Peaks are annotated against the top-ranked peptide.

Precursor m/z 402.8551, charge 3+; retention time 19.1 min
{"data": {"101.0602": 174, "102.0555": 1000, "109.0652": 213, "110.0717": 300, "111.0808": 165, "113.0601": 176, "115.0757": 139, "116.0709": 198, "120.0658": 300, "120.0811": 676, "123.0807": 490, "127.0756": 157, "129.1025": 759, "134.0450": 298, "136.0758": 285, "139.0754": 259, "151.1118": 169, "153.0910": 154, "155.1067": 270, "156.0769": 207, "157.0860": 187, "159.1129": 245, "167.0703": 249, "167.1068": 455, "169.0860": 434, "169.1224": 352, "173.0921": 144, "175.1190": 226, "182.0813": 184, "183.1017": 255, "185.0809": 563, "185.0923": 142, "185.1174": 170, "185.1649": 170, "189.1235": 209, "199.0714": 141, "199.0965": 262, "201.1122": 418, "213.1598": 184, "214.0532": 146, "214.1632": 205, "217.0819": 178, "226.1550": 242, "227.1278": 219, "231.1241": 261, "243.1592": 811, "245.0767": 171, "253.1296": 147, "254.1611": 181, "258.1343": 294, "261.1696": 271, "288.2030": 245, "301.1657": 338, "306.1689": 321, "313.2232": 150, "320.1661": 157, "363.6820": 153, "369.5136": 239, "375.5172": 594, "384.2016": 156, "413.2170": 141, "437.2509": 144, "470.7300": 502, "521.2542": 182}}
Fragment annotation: y1 +T = 120.0658, b2 +PK = 226.1550, b5++ +HEF = 320.1661, b6++ +S = 363.6820, b7++ +V = 413.2170, b8++ +D = 470.7300, y1-H2O = 102.0555, imm H = 110.0717, imm F = 120.0811
Best match: PKHEFSVDM[Oxidation]T
Certainty: high, 99%
Modified residues: oxidation on M9
Molecular formula: C52H79N13O18S
Calculated mass: 1205.5387 Da
Intensity explained: 19%
Backbone bonds with an ion: 6 of 9
Species: Mus musculus
Order not shown by the fragments: P1-K2, H3-F5

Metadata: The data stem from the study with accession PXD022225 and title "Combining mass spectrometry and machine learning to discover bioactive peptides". The sample was obtained from Mus musculus. Recorded for this sample: material: brain; strain: C57BL/KS; genotype: Lepr db/+; health: lean control; time: age 15 weeks. Undigested sample; no protease applied. Precursor fragmentation: HCD.